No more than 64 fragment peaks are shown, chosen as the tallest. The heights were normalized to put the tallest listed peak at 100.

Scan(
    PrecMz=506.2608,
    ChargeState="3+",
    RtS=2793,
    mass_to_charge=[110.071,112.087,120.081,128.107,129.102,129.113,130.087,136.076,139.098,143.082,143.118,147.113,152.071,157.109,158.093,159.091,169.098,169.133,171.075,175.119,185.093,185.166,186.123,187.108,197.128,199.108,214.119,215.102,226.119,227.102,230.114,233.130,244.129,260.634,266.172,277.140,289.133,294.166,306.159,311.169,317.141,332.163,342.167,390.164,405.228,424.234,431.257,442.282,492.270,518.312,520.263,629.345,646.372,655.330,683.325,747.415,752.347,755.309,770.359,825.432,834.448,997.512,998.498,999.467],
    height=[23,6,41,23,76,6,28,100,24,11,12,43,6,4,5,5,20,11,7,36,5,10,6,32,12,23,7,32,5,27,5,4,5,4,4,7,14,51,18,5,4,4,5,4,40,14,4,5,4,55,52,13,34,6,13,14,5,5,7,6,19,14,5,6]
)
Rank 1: RHPEYSTQLVMR 99%
Chemical formula: C65H105N21O19S
Calculated monoisotopic mass: 1515.7616 Da
Mass error: -0.7 ppm
Intensity explained: 59%
Cleavages seen: 9 of 11
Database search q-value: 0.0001
From protein: Albumin (LOC751979, A0A674HGM4)
Organism: Taeniopygia guttata
Precursor neutral mass: 1515.761 Da
Residues whose order the peaks leave open: R1-H2, P3-E4
Interpreted peaks:
110.071,imm. H
112.087,imm. R-17
129.113,a1
136.076,imm. Y
157.109,y1-18
158.093,y1-17
175.119,y1
187.108,b3-18^2+
199.108,int PE-28
227.102,int PE
230.114,int TQ
260.634,b4^2+
266.172,a2
277.140,b2-17
289.133,y2-17
294.166,b2
306.159,y2
342.167,b5^2+
390.164,int PEY
405.228,y3
492.270,a4
518.312,y4
520.263,b4
629.345,y5-17
646.372,y5
655.330,a5
683.325,b5
747.415,y6
752.347,b6-18
770.359,b6
834.448,y7
997.512,y8
999.467,b8

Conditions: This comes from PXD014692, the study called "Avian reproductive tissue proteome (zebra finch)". Taxonomy: Taeniopygia guttata. Conditions of this sample: run type: fraction series; extract: RIPA buffer protein extract, SDS-PAGE in-gel tryptic digest. Protein cleavage by trypsin. Spectra from Q Exactive, fragmentation method HCD.